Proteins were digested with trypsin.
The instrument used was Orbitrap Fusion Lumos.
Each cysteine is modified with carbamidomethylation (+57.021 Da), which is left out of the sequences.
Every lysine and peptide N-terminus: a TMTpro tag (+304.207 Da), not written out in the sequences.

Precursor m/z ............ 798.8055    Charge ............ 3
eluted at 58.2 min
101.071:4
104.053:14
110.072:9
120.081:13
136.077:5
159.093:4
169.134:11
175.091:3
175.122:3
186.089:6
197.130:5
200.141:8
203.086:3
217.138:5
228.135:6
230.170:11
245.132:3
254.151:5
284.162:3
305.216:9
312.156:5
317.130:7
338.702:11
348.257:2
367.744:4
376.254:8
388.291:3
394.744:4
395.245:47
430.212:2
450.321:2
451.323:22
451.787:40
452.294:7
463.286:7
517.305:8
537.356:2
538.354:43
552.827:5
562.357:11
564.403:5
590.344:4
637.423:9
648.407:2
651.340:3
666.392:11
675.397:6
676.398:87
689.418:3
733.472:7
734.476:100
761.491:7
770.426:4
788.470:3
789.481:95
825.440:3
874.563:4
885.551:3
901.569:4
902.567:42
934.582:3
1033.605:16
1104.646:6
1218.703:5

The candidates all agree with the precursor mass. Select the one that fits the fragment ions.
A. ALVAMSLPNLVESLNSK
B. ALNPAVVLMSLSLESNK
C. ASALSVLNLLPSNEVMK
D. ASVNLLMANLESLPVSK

Answer: D, ASVNLLMANLESLPVSK. b and y ion matches: 3 for A, 2 for B, 3 for C and 13 for D.

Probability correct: 0.99
Labelled peaks:
- 734.48: y4
- 789.48: b5
- 676.40: b4
- 538.35: y2
- 902.57: b6
- 451.32: y1
- 1033.61: b7
- 104.05: Imm-M
- 562.36: b3
- 169.13: int PV-CO
- 305.22: cleaved tag
- 637.42: y3
- 376.25: b1
- 200.14: int NL-CO
- 317.13: int MAN
- 463.29: b2
- 761.49: a5
- 228.14: int NL
- 186.09: int AN
- 1104.65: b8
- 197.13: int PV
- 217.14: int LM-CO
- 367.74: y4 2+
- 284.16: int PVS
- 203.09: int MA
- 245.13: int LM
- 175.09: int MA-CO
- 430.21: int LMAN
- 348.26: a1
- 648.41: a4